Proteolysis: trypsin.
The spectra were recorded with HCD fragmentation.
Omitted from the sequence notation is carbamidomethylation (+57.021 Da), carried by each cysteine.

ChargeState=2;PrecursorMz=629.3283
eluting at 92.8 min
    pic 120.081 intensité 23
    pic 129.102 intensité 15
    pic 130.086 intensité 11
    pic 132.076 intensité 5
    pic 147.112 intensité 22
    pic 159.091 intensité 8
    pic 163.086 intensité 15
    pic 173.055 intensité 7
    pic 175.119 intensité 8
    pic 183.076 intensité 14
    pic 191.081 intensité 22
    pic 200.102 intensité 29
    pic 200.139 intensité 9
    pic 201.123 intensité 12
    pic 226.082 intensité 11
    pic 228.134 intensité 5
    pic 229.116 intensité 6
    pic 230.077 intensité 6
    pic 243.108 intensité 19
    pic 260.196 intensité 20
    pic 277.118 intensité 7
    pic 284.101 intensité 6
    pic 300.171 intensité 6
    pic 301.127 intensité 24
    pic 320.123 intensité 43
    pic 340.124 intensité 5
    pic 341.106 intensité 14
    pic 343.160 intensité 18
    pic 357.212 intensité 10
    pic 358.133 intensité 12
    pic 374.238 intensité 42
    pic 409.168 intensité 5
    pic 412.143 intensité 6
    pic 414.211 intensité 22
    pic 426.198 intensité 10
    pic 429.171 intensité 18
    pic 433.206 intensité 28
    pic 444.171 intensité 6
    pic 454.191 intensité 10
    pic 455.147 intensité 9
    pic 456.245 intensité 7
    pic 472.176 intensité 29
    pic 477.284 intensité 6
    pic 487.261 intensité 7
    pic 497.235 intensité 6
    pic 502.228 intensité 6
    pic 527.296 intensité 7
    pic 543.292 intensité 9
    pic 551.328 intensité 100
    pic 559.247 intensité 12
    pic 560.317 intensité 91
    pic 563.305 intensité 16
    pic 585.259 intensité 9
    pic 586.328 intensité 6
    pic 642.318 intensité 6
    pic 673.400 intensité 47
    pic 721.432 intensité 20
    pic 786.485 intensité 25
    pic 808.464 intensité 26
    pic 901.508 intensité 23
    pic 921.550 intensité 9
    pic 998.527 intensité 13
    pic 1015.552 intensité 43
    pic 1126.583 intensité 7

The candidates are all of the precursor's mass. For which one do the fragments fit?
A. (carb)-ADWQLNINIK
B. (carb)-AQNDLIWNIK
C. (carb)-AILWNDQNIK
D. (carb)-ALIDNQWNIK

B, i.e. (carb)-AQNDLIWNIK. Matched b and y ions: 4 for A, 11 for B, 5 for C and 6 for D.

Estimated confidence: very high
Fragment annotation: y1-H2O = 129.102, y1-NH3 = 130.086, y1 = 147.112, immonium W = 159.091, internal-NI-CO = 200.139, internal-DL-CO = 201.123, b2-NH3 = 226.082, internal-NI = 228.134, internal-DL = 229.116, internal-ND = 230.077, b2 = 243.108, y2 = 260.196, internal-IW = 300.171, internal-WN = 301.127, b3-NH3 = 340.124, internal-NDL = 343.160, y3-NH3 = 357.212, internal-QND = 358.133, y3 = 374.238, internal-IWN = 414.211, b4-NH3 = 455.147, internal-NDLI = 456.245, b4 = 472.176, internal-LIWN = 527.296, y4-NH3 = 543.292, y4 = 560.317, y9-H2O 2+ = 563.305, b5 = 585.259, y5 = 673.400, y6 = 786.485, y7 = 901.508, y8-NH3 = 998.527, y8 = 1015.552, y9-NH3 = 1126.583